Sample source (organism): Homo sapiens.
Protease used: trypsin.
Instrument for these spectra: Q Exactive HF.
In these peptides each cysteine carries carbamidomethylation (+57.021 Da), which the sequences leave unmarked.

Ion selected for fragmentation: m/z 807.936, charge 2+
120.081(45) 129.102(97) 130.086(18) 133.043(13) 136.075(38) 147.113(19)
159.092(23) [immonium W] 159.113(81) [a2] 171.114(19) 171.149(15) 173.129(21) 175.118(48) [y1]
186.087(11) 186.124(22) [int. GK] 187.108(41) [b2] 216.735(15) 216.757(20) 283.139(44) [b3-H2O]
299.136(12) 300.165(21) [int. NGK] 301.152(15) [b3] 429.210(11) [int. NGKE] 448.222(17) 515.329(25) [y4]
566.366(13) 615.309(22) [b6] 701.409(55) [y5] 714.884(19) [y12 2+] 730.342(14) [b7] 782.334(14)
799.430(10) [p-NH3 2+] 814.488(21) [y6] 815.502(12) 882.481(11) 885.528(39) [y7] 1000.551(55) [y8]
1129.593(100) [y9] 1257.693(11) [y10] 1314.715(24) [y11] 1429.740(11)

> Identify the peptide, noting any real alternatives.
SVNGKEDAIWNLLR
Probability correct: 99%
Other candidates: n/a

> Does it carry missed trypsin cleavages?
1, located after K5.